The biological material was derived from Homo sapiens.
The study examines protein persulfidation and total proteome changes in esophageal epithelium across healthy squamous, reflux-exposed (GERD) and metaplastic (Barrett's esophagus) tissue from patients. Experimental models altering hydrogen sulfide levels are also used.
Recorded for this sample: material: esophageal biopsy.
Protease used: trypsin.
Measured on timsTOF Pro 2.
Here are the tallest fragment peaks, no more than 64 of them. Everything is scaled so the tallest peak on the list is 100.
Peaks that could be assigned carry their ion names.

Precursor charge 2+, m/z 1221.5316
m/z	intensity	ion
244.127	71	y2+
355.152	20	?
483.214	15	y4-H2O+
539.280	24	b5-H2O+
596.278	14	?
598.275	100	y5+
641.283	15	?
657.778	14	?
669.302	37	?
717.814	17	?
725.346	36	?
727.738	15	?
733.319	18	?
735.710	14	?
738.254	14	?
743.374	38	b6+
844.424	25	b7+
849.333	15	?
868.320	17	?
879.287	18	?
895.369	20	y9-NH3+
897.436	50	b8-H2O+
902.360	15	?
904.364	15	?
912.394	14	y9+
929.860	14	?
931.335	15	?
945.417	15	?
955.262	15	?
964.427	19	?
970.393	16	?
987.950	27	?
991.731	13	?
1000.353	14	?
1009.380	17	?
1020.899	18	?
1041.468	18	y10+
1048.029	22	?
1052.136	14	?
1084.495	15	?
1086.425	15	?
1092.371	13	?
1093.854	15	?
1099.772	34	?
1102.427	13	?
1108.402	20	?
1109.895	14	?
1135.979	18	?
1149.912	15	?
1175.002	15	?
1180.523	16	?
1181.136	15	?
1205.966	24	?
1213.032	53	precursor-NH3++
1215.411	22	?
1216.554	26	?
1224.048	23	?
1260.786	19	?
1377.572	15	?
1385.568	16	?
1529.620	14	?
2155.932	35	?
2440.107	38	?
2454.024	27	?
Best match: DNLTLWTADNAGEEGGEAPQEPQ
Certainty: 85%
Modifications: none | Chemical formula: C102H152N28O42 | Mass error: -5.4 ppm | Explained intensity: 30% | Cleavages seen: 6 of 22 | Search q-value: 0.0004 | Protein match: 14-3-3 protein sigma (SFN, P31947) | Protein positions: 225-247 | Termini: one end was not made by the enzyme | Residues whose order the peaks leave open: D1-W6, A8-E13, G15-A18, P19-E21, P22-Q23